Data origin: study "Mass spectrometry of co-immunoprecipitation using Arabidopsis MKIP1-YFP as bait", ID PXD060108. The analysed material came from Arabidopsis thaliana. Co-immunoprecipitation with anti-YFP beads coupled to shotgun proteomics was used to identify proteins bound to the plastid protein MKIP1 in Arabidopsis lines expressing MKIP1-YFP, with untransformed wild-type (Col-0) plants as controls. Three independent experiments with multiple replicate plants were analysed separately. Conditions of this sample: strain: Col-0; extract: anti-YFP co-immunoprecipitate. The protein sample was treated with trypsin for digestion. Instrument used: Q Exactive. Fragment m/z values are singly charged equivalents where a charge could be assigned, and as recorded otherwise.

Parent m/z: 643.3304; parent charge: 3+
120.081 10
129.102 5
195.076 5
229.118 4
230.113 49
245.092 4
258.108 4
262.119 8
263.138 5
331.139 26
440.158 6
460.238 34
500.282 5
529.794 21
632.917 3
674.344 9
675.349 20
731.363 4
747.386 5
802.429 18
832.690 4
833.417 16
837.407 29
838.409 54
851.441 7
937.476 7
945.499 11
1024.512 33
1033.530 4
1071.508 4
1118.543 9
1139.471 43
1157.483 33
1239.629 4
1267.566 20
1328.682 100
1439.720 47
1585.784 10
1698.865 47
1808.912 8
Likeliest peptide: TQIEQPISHFSTVPSEK (90%)
Modifications: none; Formula: C85H134N22O29; Matched intensity: 45%; Measured neutral mass: 1926.969 Da; Order not fixed by the main ion series: T1-Q2, E4-Q5, P6-I7, S8-F10, S11-V13, P14-K17
Marked peaks:
120.081 10 F immonium
129.102 5 y1-H2O
195.076 5 ?
229.118 4 ?
230.113 49 b2
245.092 4 ?
258.108 4 EQ internal
262.119 8 ?
263.138 5 ?
331.139 26 ?
440.158 6 ?
460.238 34 y4
500.282 5 ?
529.794 21 ?
632.917 3 ?
674.344 9 ?
675.349 20 ?
731.363 4 ?
747.386 5 y7
802.429 18 ?
832.690 4 ?
833.417 16 ?
837.407 29 ?
838.409 54 ?
851.441 7 ?
937.476 7 ?
945.499 11 ?
1024.512 33 ?
1033.530 4 ?
1071.508 4 ?
1118.543 9 y10
1139.471 43 ?
1157.483 33 ?
1239.629 4 ?
1267.566 20 ?
1328.682 100 y12
1439.720 47 y13-NH3
1585.784 10 y14
1698.865 47 y15
1808.912 8 y16-H2O